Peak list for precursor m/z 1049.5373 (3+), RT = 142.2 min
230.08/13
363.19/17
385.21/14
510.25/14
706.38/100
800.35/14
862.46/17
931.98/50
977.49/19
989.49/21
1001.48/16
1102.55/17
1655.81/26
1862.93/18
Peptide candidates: {"NDSELELAALLDPFAAEKEIDGVPVFTDK": 0.90}
Modifications: none
Calculated monoisotopic mass: 3145.5707 Da
Mass error: +6.2 ppm
Matched intensity: 76%
Bond coverage: 8 of 28
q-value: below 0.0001
Protein: 4-hydroxy-tetrahydrodipicolinate reductase (dapB, Q8DUL9)
Protein positions: 24-52
Taxon: Streptococcus mutans
Neutral mass: 3145.590 Da
Order taken from the database: N1-D2, S3-L11, P13-I20, G22-V23, P24-V25, T27-K29
Explained peaks:
- b2, 230.08
- y3, 363.19
- y4, 510.25
- y6, 706.38
- y8, 862.46
- y17++, 931.98
- y9, 977.49
- y18++, 989.49
- y17, 1862.93

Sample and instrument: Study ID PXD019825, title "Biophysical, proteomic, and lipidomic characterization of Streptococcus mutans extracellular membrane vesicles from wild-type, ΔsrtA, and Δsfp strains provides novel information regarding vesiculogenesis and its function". Source species: Streptococcus mutans serotype C. Experimental condition: material: cytoplasmic membrane; medium: Terleckyj defined medium; genotype: srtA deletion. Enzyme: trypsin. The instrument was Q Exactive HF.